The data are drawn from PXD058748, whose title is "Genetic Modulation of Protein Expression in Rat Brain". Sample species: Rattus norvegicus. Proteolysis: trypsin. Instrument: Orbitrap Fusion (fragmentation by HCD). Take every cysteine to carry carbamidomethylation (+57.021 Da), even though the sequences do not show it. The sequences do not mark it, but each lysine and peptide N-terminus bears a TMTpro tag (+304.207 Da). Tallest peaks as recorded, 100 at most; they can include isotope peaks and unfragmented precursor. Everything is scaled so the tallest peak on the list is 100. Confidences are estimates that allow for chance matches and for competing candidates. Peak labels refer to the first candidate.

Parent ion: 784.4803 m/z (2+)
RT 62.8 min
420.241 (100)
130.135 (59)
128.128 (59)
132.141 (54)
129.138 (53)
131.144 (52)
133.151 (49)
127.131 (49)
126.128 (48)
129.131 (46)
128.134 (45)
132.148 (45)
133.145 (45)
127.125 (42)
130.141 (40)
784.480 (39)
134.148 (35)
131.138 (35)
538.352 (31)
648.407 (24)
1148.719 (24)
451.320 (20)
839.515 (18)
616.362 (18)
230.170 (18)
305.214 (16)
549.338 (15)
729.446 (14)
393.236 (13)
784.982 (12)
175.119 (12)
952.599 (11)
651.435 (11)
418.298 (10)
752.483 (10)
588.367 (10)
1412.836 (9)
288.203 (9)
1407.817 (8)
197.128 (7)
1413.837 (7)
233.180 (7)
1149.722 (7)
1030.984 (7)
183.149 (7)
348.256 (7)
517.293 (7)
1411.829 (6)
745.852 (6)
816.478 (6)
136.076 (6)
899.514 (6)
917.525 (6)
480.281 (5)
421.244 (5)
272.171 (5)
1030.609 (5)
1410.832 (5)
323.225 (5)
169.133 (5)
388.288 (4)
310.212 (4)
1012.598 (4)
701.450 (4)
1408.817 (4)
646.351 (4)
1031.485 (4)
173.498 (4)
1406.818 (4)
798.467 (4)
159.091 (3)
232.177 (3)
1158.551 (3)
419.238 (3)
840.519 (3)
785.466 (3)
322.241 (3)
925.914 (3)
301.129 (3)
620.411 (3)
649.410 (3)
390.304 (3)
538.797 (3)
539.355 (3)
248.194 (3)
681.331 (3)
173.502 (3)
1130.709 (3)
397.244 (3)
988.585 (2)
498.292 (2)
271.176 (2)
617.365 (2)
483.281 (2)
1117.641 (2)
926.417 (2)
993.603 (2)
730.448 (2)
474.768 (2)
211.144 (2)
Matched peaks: 451.320 y1+, 538.352 y2+, 651.435 y3+, 752.483 y4+, 839.515 y5+, 952.599 y6+, 1148.719 y8+, 420.241 b1+, 517.293 b2+, 616.362 b3+, 729.446 b4+, 816.478 b5+, 917.525 b6+, 1030.609 b7+, 1117.641 b8+, 1130.709 y8-H2O+, 798.467 b5-H2O+, 899.514 b6-H2O+, 1012.598 b7-H2O+, 588.367 a3+, 701.450 a4+, 784.480 prec++, 169.133 internal-PV-CO, 197.128 internal-PV, 310.212 internal-PVL, 397.244 internal-PVLS, 498.292 internal-PVLST, 305.214 tag ion, 126.128 reporter, 127.125 reporter, 127.131 reporter, 128.128 reporter, 128.134 reporter, 129.131 reporter, 129.138 reporter, 130.135 reporter, 130.141 reporter, 131.138 reporter, 131.144 reporter, 132.141 reporter, 132.148 reporter, 133.145 reporter, 133.151 reporter, 134.148 reporter, 421.244 b1+ M+1, 539.355 y2+ M+1, 617.365 b3+ M+1, 730.448 b4+ M+1, 784.982 prec++ M+1, 840.519 y5+ M+1, 1149.722 y8+ M+1
Proposed sequence: DPVLSTISK
Reliability: almost certain
Other contenders: nothing close
Elemental formula: C58[13C]14H124N12[15N]4O21; Theoretical neutral mass: 1566.9478 Da; Precursor error: -1.1 ppm; Organism: Rattus norvegicus; Observed mass: 1566.946 Da; Order taken from the database: none